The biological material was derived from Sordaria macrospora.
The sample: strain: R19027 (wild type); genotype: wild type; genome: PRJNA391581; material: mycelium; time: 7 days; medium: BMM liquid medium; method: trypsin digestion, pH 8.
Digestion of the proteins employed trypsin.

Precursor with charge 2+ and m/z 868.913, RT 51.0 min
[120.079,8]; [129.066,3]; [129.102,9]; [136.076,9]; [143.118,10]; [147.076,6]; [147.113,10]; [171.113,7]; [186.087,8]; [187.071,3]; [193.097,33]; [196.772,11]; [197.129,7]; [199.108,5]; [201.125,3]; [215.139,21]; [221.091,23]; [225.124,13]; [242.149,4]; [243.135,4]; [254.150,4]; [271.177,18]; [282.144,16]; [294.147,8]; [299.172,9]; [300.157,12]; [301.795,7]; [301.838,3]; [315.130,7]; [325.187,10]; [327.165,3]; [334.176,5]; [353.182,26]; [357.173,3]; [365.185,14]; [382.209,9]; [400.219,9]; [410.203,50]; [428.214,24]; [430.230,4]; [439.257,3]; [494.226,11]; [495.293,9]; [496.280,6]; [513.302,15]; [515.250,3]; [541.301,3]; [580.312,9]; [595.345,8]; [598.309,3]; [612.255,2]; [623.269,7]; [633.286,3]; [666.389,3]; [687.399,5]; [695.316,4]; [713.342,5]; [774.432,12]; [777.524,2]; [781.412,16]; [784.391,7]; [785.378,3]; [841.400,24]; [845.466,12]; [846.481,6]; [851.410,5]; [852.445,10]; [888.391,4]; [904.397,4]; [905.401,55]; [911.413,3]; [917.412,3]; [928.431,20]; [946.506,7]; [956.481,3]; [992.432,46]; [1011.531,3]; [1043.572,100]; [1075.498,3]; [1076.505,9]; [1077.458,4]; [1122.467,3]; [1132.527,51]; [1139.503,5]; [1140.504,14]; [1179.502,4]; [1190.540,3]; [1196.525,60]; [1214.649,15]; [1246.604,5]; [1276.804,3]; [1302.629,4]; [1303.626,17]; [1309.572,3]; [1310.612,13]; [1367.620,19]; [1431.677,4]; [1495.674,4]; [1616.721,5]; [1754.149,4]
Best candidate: EIGAGIGFSPNAEEAM(ox)K, probability 99%
Chemical formula: C74H117N19O27S; Calculated monoisotopic mass: 1735.8087 Da; Share of listed intensity explained: 51%; Bond coverage: 12 of 16; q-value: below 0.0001; Neutral mass: 1735.811 Da; Residues whose order the peaks leave open: E1-I2, A4-G5, P10-A12
Assigned peaks:
* 120.079 = immonium F
* 129.102 = y1-18
* 147.113 = y1
* 186.087 = internal GAG
* 215.139 = a2
* 225.124 = b2-18
* 242.149 = internal IGA
* 243.135 = b2
* 282.144 = b3-18
* 294.147 = y2
* 299.172 = internal IGAG
* 300.157 = b3
* 315.130 = internal NAE
* 353.182 = b4-18
* 365.185 = y3
* 400.219 = a5
* 410.203 = b5-18
* 428.214 = b5
* 430.230 = y4-64
* 494.226 = y4
* 513.302 = a6
* 541.301 = b6
* 580.312 = b7-18
* 623.269 = y5
* 841.400 = y8-64
* 905.401 = y8
* 928.431 = y9-64
* 992.432 = y9
* 1075.498 = y10-64
* 1122.467 = y10-17
* 1132.527 = y11-64
* 1139.503 = y10
* 1179.502 = y11-17
* 1196.525 = y11
* 1302.629 = y13-64